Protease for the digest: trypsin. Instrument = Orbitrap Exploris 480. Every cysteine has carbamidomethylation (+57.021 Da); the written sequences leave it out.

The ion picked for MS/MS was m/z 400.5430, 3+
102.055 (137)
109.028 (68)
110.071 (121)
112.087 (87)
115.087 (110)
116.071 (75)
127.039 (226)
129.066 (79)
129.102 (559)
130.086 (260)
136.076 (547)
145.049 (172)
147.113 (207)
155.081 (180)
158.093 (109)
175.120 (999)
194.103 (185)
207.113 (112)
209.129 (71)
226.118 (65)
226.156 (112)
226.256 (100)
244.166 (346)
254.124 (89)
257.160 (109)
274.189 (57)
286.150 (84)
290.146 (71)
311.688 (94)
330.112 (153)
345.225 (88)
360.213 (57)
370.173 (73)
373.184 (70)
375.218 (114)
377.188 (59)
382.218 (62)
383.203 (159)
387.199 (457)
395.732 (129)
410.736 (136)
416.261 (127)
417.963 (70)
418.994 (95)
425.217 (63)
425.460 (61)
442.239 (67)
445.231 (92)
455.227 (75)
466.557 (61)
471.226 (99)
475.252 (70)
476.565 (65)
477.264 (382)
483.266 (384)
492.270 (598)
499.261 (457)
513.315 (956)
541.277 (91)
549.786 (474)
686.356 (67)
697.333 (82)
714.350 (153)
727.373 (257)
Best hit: TTNRPSGVPDR
Posterior probability: 99%
Could also be: none found
Modified residues: none; Calculated monoisotopic mass: 1198.6054 Da; Precursor error: +1.4 ppm; Share of listed intensity explained: 31%; Bond coverage: 8 of 10; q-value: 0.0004; Precursor neutral mass: 1198.607 Da; Specificity: one end was not made by the enzyme; Order not fixed by the main ion series: P5-G7
Fragment assignments: imm. R-NH3 at 112.087, y1-NH3+ at 158.093, y1+ at 175.120, y3++ at 194.103, y2+ at 290.146, y3-NH3+ at 370.173, y3+ at 387.199, y8++ at 442.239, y9++ at 499.261, y10-NH3++ at 541.277, y10++ at 549.786, a7+ at 686.356, b7-NH3+ at 697.333, b7+ at 714.350, y7+ at 727.373